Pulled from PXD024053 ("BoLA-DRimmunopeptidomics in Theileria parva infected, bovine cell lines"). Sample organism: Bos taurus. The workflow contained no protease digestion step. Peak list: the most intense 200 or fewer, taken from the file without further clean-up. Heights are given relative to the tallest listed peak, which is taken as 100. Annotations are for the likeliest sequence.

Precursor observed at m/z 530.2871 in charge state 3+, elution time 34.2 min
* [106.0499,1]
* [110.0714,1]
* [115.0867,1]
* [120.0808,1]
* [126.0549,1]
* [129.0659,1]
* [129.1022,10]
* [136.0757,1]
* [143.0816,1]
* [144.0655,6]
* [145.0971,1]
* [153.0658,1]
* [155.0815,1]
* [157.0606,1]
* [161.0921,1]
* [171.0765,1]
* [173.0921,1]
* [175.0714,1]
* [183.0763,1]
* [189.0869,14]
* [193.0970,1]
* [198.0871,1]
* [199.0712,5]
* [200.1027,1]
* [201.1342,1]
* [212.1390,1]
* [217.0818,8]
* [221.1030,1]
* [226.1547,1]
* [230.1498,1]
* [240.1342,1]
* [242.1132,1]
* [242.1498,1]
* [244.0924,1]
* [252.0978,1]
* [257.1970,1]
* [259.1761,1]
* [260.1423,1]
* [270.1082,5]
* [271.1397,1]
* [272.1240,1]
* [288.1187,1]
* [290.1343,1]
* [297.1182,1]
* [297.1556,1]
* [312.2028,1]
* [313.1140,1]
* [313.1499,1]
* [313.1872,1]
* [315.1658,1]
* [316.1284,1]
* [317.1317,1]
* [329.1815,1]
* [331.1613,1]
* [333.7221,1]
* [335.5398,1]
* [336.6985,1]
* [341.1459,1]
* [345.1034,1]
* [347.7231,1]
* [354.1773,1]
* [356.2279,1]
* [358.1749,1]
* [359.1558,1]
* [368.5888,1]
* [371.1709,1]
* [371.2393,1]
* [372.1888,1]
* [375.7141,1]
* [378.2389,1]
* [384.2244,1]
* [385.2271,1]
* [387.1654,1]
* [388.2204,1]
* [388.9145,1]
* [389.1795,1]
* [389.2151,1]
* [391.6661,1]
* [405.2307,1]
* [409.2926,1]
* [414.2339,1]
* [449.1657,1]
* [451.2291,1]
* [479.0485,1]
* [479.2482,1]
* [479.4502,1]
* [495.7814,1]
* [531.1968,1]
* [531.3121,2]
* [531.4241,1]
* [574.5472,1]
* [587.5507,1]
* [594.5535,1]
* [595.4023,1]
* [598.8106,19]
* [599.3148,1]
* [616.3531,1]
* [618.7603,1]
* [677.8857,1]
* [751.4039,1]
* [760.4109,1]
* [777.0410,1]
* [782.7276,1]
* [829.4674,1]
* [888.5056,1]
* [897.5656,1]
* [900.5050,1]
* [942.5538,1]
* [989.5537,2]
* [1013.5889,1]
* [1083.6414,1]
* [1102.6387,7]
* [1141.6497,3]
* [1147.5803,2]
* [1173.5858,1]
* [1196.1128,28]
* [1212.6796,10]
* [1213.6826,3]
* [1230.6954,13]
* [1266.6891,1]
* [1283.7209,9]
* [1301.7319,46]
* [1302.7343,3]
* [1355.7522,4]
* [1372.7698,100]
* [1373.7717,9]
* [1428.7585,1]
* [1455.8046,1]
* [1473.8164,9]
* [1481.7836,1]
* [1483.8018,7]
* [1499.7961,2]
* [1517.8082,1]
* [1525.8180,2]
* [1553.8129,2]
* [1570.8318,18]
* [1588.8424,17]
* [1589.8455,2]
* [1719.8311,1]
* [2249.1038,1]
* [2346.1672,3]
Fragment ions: 161.09 is y2, 290.13 is y3, 760.41 is y6, 888.51 is y7, 989.55 is y8, 1102.64 is y9, 1230.70 is y10, 1301.73 is y11, 1372.77 is y12, 1473.82 is y13, 217.08 is b2, 288.12 is b3, 359.16 is b4, 1428.76 is b12, 1499.80 is b13, 143.08 is y2-H2O, 272.12 is y3-H2O, 1212.68 is y10-H2O, 1283.72 is y11-H2O, 1355.75 is y12-NH3, 677.89 is y12-H2O 2+, 1455.80 is y13-H2O, 199.07 is b2-H2O, 270.11 is b3-H2O, 341.15 is b4-H2O, 1481.78 is b13-H2O, 189.09 is a2, 331.16 is a4, 1588.84 is parent, 145.10 is internal TA-CO, 155.08 is internal TA-H2O, 173.09 is internal TA, 200.10 is internal AQ, 212.14 is internal TK-H2O, 230.15 is internal TK, 242.15 is internal QI, 271.14 is internal AAQ, 313.19 is internal AQI, 316.13 is internal WE, 372.19 is internal TAAQ, 384.22 is internal AAQI, 387.17 is internal WEA, 414.23 is internal AQIT, 317.13 is internal WE M+1, 385.23 is internal AAQI M+1, 1213.68 is y10-H2O M+1, 1302.73 is y11 M+1, 1373.77 is y12 M+1, 1589.85 is parent M+1
Peptide: DTAAQITKRKWEAA 99%
Error: +1.6 ppm; Bond coverage: 11 of 13; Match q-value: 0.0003; Residues the ladder does not order: R9-W11